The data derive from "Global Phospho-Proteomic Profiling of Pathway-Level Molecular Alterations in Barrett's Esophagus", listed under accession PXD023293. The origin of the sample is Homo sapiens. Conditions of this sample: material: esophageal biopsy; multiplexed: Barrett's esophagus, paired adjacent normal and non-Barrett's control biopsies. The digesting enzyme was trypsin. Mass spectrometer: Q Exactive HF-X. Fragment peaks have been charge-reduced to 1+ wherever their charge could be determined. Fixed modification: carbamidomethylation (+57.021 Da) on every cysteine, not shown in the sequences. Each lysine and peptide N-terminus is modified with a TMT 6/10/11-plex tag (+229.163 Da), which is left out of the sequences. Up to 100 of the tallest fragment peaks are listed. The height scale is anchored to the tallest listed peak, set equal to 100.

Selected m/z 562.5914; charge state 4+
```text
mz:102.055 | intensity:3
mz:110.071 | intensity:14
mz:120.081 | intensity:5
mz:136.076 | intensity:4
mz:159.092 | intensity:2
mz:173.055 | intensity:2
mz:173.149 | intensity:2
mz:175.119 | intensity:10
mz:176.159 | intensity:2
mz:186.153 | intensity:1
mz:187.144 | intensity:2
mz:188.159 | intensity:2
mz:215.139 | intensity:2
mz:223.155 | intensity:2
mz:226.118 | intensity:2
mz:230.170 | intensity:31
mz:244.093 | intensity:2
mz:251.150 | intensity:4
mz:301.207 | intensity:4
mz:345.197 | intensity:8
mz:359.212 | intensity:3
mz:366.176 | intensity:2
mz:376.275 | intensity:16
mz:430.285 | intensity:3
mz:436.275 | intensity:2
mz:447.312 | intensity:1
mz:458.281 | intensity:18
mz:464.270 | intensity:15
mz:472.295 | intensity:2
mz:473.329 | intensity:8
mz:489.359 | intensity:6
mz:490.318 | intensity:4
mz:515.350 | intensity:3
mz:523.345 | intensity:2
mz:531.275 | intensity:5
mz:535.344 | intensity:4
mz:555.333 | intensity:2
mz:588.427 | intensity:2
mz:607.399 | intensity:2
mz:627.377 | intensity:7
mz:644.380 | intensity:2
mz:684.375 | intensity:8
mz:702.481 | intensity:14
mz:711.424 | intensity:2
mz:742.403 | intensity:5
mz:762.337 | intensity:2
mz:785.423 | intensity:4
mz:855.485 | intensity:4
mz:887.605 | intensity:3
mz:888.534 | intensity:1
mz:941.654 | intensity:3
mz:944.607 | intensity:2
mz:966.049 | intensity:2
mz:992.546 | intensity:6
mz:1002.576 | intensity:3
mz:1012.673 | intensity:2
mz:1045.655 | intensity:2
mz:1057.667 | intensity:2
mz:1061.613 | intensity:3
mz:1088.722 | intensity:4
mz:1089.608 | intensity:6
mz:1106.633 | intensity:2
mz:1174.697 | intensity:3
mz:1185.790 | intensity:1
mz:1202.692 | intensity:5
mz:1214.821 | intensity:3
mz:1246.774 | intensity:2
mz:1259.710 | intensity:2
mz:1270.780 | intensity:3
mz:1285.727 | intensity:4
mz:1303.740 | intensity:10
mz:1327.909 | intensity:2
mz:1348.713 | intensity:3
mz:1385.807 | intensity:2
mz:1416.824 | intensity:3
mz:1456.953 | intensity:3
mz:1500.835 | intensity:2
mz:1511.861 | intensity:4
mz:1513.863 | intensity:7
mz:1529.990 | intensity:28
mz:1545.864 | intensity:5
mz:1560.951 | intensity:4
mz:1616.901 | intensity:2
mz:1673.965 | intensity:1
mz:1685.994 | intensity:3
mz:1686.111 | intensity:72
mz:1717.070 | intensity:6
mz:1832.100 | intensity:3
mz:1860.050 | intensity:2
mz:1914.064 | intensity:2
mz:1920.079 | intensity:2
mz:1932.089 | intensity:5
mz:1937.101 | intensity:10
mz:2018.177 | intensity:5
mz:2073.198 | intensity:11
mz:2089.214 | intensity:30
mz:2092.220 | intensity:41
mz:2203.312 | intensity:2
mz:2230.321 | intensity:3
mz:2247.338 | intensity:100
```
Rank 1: WDKNSLTLEAVKR
Assignment confidence: very likely
Mods: only the fixed ones
Formula: C93[13C]12H174N23[15N]3O27
Theoretical neutral mass: 2246.3355 Da
Precursor error: +0.4 ppm
Explained intensity: 33%
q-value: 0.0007
Protein: Phosphopentomutase (PGM2, Q96G03)
Neutral mass: 2246.336 Da
Residues the ladder does not order: V11-K12
Assignments: {"175.119": "y1 +R", "702.481": "y4 +AVK", "944.607": "y6 +LE", "1045.655": "y7 +T", "1717.070": "y11", "1832.100": "y12 +D", "531.275": "b2 +WD", "888.534": "b3 +K", "1002.576": "b4 +N", "1089.608": "b5 +S", "1202.692": "b6 +L", "1303.740": "b7 +T", "1416.824": "b8 +L", "1545.864": "b9 +E", "1616.901": "b10 +A", "515.350": "y2-NH3", "1285.727": "b7-H2O", "1061.613": "a5", "1174.697": "a6", "2247.338": "parent", "102.055": "E immonium", "159.092": "W immonium", "230.170": "tag ion"}